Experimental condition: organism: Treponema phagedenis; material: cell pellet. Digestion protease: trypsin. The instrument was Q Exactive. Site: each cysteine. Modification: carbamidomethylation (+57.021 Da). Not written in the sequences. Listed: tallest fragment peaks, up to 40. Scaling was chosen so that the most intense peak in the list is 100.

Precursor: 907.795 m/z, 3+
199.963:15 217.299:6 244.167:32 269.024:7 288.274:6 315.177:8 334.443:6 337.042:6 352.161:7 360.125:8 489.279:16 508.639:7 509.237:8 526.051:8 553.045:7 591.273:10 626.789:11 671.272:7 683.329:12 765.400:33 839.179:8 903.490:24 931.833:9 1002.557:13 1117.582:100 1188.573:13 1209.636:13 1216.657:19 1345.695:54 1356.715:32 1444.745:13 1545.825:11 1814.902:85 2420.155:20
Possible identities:
#1 SARPGQPAPM[+15.9949]DGAIFSSLGLHELEPK (good, 90%)
Modified residues: oxidation on M10
Share of listed intensity explained: 28%
Backbone bonds with an ion: 7 of 25
Explained peaks:
ion	m/z
y2	244.167
b3	315.177
int. PM[+15.9949]D	360.125
int. HELE	509.237
b12^2+	591.273
b13^2+	626.789
b14^2+	683.329
b8	765.400
b13-CH4SO	1188.573
y11	1209.636
y12	1356.715